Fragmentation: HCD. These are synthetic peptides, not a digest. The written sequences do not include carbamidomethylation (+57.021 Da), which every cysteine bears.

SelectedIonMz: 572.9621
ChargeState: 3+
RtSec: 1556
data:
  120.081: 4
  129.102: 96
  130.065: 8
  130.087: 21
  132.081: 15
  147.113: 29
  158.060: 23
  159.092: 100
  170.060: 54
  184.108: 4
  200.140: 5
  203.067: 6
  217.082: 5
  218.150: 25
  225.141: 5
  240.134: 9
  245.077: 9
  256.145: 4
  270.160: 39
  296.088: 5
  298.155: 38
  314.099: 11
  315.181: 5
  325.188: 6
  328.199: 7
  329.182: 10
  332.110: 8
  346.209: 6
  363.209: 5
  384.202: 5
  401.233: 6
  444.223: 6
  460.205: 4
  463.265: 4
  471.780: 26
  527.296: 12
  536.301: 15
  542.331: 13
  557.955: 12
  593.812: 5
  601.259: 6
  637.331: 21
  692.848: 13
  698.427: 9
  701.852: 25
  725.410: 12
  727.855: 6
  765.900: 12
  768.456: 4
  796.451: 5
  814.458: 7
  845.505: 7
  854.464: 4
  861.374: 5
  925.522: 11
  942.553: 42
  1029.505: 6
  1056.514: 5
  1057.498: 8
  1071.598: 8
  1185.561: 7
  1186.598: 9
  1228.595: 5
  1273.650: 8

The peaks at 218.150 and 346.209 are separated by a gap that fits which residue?
Subtraction gives 128.059, which matches the residue mass of glutamine (Q) (128.059).

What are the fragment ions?
147.11	y_1 +K
218.15	y_2 +A
346.21	y_3 +Q
542.33	y_5 +PV
698.43	y_6 +R
845.51	y_7 +F
942.55	y_8 +P
471.78	y_8++
1071.60	y_9 +E
536.30	y_9++
593.81	y_10++ +D
1273.65	y_11 +S
637.33	y_11++
701.85	y_12++ +E
765.90	y_13++ +K
315.18	b_2 +WK
444.22	b_3 +E
129.10	y_1-H2O
130.09	y_1-NH3
200.14	y_2-H2O
328.20	y_3-H2O
329.18	y_3-NH3
925.52	y_8-NH3
463.27	y_8-NH3++
527.30	y_9-H2O++
692.85	y_12-H2O++
298.16	b_2-NH3
203.07	internal SD
217.08	internal ES
245.08	internal DE
314.10	internal ESD-H2O
325.19	internal PVQ
332.11	internal ESD
401.23	internal PFR
460.21	internal KESD
725.41	internal PFRPVQ
120.08	imm(F)
159.09	imm(W)

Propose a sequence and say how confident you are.
1. WKESDEPFRPVQAK - 99%

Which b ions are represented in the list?
b2 and b3.

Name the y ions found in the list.
y1, y2, y3, y5, y6, y7, y8, y9, y10, y11, y12 and y13.

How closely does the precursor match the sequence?
Referenced to the computed m/z of 572.9616, the error is +0.8 ppm.

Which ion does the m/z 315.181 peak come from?
m/z: 315.181 | Ion: b_2 | Description: the first 2 residues (WK), charge 1+